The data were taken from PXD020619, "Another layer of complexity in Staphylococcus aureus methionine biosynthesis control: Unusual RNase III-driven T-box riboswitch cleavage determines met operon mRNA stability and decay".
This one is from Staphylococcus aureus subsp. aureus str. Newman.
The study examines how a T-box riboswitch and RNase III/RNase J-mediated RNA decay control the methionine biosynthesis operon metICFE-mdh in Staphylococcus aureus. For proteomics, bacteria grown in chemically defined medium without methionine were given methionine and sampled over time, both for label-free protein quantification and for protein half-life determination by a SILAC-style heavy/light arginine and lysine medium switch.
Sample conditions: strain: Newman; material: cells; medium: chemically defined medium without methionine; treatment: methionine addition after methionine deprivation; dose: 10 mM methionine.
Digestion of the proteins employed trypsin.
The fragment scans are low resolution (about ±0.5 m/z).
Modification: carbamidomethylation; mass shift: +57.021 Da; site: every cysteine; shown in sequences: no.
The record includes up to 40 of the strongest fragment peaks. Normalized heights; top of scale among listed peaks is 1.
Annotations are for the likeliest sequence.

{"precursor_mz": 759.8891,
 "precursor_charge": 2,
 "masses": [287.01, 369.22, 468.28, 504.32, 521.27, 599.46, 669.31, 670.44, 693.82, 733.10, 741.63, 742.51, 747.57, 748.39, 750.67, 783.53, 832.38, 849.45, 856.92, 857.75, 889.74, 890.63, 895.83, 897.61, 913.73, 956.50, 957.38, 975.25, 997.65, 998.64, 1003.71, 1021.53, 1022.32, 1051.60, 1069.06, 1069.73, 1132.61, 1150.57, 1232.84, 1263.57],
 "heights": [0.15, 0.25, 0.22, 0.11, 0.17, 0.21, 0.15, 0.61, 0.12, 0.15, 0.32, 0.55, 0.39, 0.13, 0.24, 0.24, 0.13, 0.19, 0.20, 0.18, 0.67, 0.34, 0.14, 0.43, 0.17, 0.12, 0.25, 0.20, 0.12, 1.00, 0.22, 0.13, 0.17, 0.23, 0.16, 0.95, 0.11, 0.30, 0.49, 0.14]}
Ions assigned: {"y3": 369.22, "y4": 468.28, "b5-NH3": 504.32, "b5": 521.27, "y5": 599.46, "y6": 670.44, "y7": 783.53, "b8-NH3": 832.38, "b8": 849.45, "y8": 897.61, "y9": 998.64, "b10": 1051.60, "y10": 1069.73, "b11-H2O": 1132.61, "b11": 1150.57, "y11": 1232.84, "b12": 1263.57}
Assignment: NGDYATNIAMVLTK(+8.01) 0.99
Modifications: a heavy SILAC label on K14; Chemical formula: C59[13C]6H107N15[15N]2O22S; Theoretical neutral mass: 1517.7639 Da; Precursor error: -0.2 ppm; Bonds covered: 10 of 13; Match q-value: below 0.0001; From protein: Arginine--tRNA ligase (argS, A6QER9); Position in protein: 41-54